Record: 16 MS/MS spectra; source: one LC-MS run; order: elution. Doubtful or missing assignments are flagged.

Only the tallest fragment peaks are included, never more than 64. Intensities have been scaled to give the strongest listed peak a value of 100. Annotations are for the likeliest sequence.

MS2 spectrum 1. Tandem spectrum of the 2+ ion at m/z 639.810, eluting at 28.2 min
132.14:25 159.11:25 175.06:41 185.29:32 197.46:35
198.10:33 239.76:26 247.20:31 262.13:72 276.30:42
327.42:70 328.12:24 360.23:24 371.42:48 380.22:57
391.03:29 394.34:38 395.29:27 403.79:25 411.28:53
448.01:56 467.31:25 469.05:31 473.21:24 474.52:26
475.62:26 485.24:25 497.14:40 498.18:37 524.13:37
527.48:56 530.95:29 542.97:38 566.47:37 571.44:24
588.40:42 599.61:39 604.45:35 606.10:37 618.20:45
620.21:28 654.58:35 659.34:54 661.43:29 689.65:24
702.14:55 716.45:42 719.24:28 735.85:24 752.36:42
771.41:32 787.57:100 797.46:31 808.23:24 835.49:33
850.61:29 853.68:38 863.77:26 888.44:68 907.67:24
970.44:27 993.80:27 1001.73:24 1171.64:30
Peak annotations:
m/z 787.57: y7
m/z 262.13: b2
m/z 888.44: y8
m/z 659.34: y6
m/z 588.40: y5
m/z 276.30: y2
m/z 175.06: y1
m/z 394.34: y7^2
m/z 566.47: y10^2
m/z 391.03: b3
m/z 620.21: b5
m/z 571.44: y5-17
Top candidate: M[Oxidation]NETQAAQLTR (prob. 99%)

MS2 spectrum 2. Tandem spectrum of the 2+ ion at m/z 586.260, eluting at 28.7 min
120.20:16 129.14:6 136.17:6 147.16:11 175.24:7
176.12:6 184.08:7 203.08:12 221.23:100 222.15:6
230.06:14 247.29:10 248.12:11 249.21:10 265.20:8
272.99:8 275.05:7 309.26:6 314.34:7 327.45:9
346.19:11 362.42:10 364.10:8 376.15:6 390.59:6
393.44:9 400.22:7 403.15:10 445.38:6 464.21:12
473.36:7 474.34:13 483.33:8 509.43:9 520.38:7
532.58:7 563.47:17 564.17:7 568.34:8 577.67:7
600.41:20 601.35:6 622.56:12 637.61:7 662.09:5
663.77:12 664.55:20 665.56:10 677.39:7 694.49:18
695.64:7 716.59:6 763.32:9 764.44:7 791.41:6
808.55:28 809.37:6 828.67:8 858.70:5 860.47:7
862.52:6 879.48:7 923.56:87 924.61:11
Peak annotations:
m/z 221.23: a2
m/z 923.56: y8
m/z 808.55: y7
m/z 694.49: y6
m/z 120.20: imm. F
m/z 474.34: y4
m/z 346.19: y3 or b3-18
m/z 924.61: y8 13C
m/z 364.10: b3
m/z 695.64: y6 13C
m/z 175.24: y1
m/z 677.39: y6-17
m/z 637.61: y5
m/z 791.41: y7-17
m/z 136.17: imm. Y
Top candidate: TFDNGYQGNR (prob. 99%)

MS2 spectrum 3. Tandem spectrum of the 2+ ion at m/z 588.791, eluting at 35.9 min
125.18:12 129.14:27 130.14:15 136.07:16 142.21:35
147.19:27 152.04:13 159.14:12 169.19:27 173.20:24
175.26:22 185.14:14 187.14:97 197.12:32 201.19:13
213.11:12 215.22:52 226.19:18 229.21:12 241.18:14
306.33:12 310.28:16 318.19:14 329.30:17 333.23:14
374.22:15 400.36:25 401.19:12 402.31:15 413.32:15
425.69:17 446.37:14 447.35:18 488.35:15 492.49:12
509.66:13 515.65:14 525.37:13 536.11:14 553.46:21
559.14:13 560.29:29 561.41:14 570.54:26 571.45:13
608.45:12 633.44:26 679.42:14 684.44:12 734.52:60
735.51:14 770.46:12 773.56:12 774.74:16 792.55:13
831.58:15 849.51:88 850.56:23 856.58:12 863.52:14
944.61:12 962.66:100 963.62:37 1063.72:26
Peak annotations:
m/z 962.66: y9
m/z 187.14: a2
m/z 849.51: y8
m/z 734.52: y7
m/z 215.22: b2
m/z 963.62: y9 13C
m/z 197.12: b2-18
m/z 147.19: y1
m/z 1063.72: y10
m/z 633.44: y6
m/z 850.56: y8 13C
m/z 447.35: y4
m/z 310.28: b3-18
m/z 333.23: y3
m/z 735.51: y7 13C
m/z 944.61: y9-18
Top candidate: LTLDTGENGEK (prob. 99%)

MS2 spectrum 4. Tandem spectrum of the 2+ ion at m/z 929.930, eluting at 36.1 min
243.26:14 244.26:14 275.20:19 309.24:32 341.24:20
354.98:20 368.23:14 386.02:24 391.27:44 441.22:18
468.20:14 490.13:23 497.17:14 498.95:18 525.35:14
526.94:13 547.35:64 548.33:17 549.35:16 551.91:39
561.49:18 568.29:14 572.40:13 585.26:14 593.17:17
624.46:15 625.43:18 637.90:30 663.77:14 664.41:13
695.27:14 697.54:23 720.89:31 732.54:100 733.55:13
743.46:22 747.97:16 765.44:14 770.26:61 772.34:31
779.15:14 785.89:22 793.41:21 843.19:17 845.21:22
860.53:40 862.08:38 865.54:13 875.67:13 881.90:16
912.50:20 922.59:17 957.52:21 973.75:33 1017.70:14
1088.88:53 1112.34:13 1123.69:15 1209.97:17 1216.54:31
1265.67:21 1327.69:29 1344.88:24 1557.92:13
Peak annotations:
m/z 732.54: y7
m/z 547.35: y5
m/z 1088.88: y10
m/z 391.27: y3
m/z 860.53: y8
m/z 973.75: y9
m/z 1216.54: y11
m/z 1327.69: y12-17
m/z 1344.88: y12
m/z 490.13: y4
m/z 743.46: a7
m/z 275.20: a3
m/z 625.43: b6-18
m/z 548.33: y5 13C
m/z 779.15: y14^2
m/z 497.17: b5-18
m/z 733.55: y7 13C
Top candidate: TSNPDQQDLQGQGVSER (prob. 99%)

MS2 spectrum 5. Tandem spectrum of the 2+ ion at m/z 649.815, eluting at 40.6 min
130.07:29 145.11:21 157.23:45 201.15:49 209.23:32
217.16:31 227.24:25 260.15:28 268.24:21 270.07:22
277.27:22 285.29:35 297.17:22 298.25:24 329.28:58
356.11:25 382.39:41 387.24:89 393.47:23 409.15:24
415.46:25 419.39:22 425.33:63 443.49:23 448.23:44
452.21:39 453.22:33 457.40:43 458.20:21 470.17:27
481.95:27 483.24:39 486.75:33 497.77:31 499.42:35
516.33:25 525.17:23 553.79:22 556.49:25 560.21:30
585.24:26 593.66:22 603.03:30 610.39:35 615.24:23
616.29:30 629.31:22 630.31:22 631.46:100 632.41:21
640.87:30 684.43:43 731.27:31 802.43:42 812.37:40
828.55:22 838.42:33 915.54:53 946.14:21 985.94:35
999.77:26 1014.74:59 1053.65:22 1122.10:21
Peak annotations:
m/z 329.28: y3
m/z 157.23: y1-18
m/z 684.43: y6
m/z 457.40: y4
m/z 812.37: y7
m/z 640.87: precursor-18^2
m/z 470.17: b4-17
m/z 556.49: y5
m/z 615.24: b5
Top candidate: QGDWQQVQPGR (prob. 90%)

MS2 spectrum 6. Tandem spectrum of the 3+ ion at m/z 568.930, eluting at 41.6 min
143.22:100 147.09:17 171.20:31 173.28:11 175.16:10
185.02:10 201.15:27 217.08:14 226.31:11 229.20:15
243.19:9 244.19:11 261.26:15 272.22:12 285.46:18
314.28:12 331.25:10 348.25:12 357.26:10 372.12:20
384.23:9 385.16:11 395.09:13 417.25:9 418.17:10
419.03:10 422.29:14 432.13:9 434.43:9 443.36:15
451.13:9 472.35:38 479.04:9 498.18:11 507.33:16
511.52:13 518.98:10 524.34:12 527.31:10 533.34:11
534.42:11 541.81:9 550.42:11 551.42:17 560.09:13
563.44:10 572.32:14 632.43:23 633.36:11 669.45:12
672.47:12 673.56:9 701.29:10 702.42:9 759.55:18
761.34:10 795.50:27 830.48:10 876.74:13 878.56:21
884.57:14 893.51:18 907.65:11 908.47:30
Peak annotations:
m/z 143.22: a2
m/z 171.20: b2
m/z 147.09: y1
m/z 261.26: y2
m/z 572.32: y5-18
m/z 884.57: y7
m/z 511.52: y8^2
m/z 348.25: y3
m/z 331.25: y3-17
m/z 243.19: y2-18
Top candidate: GLGDGGNLHM[Oxidation]FNQSNK (prob. 90%)

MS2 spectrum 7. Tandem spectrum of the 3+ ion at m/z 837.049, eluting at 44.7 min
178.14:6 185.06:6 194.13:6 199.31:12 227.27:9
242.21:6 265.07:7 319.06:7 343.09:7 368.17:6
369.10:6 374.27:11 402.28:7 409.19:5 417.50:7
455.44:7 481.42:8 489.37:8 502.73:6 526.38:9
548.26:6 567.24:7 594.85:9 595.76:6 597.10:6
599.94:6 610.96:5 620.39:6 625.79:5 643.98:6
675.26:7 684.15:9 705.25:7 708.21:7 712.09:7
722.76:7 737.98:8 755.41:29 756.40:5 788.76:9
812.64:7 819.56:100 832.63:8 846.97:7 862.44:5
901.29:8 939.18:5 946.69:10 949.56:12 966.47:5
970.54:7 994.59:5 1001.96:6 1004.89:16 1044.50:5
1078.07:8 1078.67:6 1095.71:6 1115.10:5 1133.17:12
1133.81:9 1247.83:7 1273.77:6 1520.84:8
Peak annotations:
m/z 1004.89: y9 or y18-18^2
m/z 949.56: y17^2
m/z 199.31: a2
m/z 1133.17: y20-18^2
m/z 374.27: y3
m/z 946.69: b17^2
m/z 788.76: y7
m/z 227.27: b2
m/z 1133.81: y10
m/z 1078.07: y19^2
m/z 1520.84: y14
m/z 489.37: y4
m/z 1247.83: y11
Top candidate: ILQEQM[Oxidation]ETSADNEDTGLEDAKR (prob. 90%)

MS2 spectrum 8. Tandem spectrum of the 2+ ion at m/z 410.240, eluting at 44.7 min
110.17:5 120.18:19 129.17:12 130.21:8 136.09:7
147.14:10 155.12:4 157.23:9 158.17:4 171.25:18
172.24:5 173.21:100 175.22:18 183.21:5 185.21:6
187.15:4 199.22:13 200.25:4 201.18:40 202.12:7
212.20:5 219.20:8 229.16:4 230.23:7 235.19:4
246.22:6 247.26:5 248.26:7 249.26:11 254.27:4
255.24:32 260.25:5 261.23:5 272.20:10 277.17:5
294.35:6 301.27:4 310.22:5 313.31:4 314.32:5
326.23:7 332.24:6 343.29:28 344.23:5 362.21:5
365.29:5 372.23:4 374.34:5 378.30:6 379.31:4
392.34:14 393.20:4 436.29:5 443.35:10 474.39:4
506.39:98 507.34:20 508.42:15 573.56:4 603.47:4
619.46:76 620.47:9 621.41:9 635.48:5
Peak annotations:
m/z 173.21: a2
m/z 506.39: y4
m/z 619.46: y5
m/z 201.18: b2
m/z 255.24: y2-17
m/z 343.29: y3
m/z 507.34: y4 13C
m/z 175.22: y1
m/z 272.20: y2
m/z 157.23: y1-18
m/z 620.47: y5 13C
m/z 136.09: imm. Y
m/z 326.23: y3-17
m/z 314.32: b3
m/z 183.21: b2-18
Top candidate: SLIYAPR (prob. 99%)

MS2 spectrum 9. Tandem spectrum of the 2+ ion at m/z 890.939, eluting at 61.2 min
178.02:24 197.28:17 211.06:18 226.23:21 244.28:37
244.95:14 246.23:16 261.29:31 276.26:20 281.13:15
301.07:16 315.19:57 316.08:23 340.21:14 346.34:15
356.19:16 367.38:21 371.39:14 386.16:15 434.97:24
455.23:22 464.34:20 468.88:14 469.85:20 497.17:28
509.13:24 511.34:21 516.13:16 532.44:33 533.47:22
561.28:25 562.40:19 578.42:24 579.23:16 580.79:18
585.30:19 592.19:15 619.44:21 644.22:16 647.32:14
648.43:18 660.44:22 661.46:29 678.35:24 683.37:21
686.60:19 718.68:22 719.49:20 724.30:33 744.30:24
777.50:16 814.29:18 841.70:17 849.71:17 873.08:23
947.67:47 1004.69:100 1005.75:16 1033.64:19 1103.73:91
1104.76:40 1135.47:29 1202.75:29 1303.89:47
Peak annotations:
m/z 1004.69: y11
m/z 1103.73: y12
m/z 315.19: b3
m/z 947.67: y10
m/z 1303.89: y14
m/z 1104.76: y12 13C
m/z 244.28: b2
m/z 532.44: y5
m/z 261.29: y2
m/z 1202.75: y13
m/z 661.46: b6-17
m/z 561.28: b5-18
m/z 678.35: b6
m/z 718.68: y7
m/z 660.44: b6-18
m/z 226.23: b2-18
m/z 1005.75: y11 13C
m/z 777.50: b7
Top candidate: DQAYTVVGGGDSVSAINK (prob. 99%)

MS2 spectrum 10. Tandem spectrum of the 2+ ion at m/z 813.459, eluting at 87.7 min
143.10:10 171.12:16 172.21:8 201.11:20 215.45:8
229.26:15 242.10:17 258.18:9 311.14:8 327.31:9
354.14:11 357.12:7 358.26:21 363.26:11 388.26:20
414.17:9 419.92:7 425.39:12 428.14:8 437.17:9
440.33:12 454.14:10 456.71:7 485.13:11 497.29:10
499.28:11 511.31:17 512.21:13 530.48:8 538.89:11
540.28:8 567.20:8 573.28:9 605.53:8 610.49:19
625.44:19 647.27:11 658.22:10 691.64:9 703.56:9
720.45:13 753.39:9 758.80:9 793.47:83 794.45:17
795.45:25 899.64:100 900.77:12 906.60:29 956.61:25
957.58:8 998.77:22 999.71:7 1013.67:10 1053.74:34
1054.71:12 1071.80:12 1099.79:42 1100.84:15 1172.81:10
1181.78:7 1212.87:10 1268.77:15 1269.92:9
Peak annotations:
m/z 899.64: y8
m/z 1099.79: y10
m/z 998.77: y9
m/z 388.26: y3
m/z 610.49: b7-18
m/z 242.10: b3
m/z 171.12: b2
m/z 1100.84: y10 13C
m/z 900.77: y8 13C
m/z 499.28: a6
m/z 1212.87: y11
m/z 143.10: a2
m/z 414.17: b5
m/z 703.56: y6
m/z 258.18: y2-17
m/z 357.12: b4
m/z 999.71: y9 13C
Top candidate: VAADGLTVPVSLDLQK (prob. 99%)

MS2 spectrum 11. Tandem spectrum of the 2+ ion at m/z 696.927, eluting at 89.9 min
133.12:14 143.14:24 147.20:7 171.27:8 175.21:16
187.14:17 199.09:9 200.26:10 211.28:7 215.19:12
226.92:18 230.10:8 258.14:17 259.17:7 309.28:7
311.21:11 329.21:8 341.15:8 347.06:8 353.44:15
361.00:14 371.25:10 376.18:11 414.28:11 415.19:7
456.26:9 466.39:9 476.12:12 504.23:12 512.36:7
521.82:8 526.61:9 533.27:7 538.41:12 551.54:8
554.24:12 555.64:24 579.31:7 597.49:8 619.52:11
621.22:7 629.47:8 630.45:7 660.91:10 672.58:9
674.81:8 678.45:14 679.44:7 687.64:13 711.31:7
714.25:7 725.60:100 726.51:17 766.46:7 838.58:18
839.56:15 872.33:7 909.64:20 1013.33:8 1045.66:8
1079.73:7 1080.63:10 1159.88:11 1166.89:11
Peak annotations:
m/z 725.60: y7
m/z 555.64: b6
m/z 909.64: y9
m/z 838.58: y8
m/z 726.51: y7 13C
m/z 353.44: b4-18
m/z 1166.89: y12
m/z 371.25: b4
m/z 466.39: b5-18
m/z 456.26: a5
m/z 199.09: a2
m/z 147.20: y1
m/z 1079.73: y11
Top candidate: LLSGLALPPAAELK (prob. 98%)

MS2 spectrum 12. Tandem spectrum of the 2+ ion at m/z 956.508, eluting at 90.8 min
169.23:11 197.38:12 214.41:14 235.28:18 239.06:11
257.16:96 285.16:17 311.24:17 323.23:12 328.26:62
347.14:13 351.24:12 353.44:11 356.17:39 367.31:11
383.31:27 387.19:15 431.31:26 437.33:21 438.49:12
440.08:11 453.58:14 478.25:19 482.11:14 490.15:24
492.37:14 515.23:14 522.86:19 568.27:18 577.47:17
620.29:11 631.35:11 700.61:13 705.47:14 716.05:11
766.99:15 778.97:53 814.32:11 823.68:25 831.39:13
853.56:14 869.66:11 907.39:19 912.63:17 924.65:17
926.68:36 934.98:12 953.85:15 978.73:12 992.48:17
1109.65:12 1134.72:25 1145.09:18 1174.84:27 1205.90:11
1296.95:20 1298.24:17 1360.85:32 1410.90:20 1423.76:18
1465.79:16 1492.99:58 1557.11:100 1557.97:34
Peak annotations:
m/z 1557.11: y14
m/z 257.16: b3
m/z 328.26: a4
m/z 778.97: y14^2
m/z 356.17: b4
m/z 926.68: y8
m/z 1557.97: y14 13C
m/z 1360.85: y12
m/z 1174.84: y10
m/z 453.58: b5
m/z 700.61: y6
m/z 239.06: b3-18
Top candidate: AANVPVADTM[Oxidation]PEIIDLVK (prob. 90%)

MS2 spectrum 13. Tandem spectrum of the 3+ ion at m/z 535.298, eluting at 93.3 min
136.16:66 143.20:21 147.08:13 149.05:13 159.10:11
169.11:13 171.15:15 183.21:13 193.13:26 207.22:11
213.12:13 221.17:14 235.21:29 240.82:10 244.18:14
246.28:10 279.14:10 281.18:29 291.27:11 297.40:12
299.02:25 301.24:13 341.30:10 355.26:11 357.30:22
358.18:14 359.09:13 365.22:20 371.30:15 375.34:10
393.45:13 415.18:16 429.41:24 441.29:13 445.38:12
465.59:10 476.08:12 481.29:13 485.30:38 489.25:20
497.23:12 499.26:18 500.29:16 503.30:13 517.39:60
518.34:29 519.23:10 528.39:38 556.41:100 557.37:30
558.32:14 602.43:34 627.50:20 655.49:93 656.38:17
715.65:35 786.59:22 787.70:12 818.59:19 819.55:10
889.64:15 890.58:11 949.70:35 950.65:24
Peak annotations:
m/z 556.41: b5
m/z 655.49: b6
m/z 136.16: imm. Y
m/z 485.30: b4
m/z 528.39: a5
m/z 949.70: y8
m/z 715.65: y6
m/z 602.43: y5
m/z 557.37: b5 13C
m/z 950.65: y8 13C
m/z 786.59: y7
m/z 357.30: y3-18
m/z 627.50: a6
m/z 489.25: y4
m/z 818.59: b7
m/z 656.38: b6 13C
m/z 889.64: b8
m/z 371.30: b3
m/z 147.08: y1
m/z 445.38: b8^2
m/z 787.70: y7 13C
m/z 890.58: b8 13C
m/z 819.55: b7 13C
m/z 375.34: y3
m/z 246.28: y2
Top candidate: RVDNAVYALINEVK (prob. 99%)

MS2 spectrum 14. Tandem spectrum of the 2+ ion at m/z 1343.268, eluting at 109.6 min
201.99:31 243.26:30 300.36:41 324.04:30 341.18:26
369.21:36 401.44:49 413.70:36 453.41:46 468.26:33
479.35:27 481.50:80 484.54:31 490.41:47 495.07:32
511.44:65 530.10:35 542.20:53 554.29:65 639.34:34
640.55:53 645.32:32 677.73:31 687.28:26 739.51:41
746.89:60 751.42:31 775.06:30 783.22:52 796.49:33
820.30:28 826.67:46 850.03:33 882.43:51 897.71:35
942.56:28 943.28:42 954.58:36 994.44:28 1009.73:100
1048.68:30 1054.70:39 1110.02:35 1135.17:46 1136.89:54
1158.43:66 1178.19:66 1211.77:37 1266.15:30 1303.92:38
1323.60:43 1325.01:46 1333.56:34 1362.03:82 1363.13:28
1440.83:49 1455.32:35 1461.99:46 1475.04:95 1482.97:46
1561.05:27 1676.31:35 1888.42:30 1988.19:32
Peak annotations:
m/z 1475.04: y14
m/z 1362.03: y13
m/z 1158.43: y23^2
m/z 511.44: b6-18
m/z 1325.01: b14
m/z 826.67: y8
m/z 739.51: y7
m/z 300.36: b3
m/z 1211.77: b13
m/z 1888.42: y18
m/z 1363.13: y13 13C
m/z 994.44: y19^2
m/z 341.18: y3-18
Top candidate: LVSAGTVAVNVAEIPNPNISAPLVALR (prob. 90%)

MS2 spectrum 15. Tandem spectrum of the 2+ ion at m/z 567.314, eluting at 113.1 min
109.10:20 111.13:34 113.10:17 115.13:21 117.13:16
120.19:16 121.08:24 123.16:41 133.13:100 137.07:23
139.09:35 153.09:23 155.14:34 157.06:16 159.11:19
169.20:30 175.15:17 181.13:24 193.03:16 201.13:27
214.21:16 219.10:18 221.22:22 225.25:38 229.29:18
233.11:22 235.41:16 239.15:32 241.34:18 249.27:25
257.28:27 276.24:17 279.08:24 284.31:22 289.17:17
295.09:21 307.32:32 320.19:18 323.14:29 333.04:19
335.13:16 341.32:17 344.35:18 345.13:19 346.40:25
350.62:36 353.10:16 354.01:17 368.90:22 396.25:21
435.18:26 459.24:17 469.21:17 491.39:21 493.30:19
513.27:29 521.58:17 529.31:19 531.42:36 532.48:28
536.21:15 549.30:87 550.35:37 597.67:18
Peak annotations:
m/z 513.27: y5
m/z 249.27: b2
m/z 221.22: a2
m/z 320.19: b3
Top candidate: FTATEAVPVAK (prob. 50%)

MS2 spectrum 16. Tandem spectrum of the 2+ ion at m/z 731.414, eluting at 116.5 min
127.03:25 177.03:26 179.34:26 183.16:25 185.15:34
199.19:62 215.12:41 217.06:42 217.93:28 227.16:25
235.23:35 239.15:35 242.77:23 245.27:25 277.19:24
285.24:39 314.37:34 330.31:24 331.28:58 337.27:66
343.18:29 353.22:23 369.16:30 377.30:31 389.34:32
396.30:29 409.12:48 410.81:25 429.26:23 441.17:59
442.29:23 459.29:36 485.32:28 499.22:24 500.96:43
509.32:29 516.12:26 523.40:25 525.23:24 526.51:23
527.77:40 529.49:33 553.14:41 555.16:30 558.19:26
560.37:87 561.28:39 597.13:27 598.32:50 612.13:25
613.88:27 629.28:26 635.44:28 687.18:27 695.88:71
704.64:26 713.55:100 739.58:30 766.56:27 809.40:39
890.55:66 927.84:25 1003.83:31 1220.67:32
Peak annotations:
m/z 890.55: y8
m/z 441.17: b4-18
m/z 331.28: y3
m/z 215.12: a2
m/z 459.29: b4
m/z 389.34: y7^2
m/z 1003.83: y9
m/z 330.31: b3
m/z 442.29: b4-18 13C
Top candidate: EISEIIFADILAK (prob. 99%)

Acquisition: Digestion: trypsin. Dissociation method: HCD. Expect fragment mass errors of up to 0.5 m/z.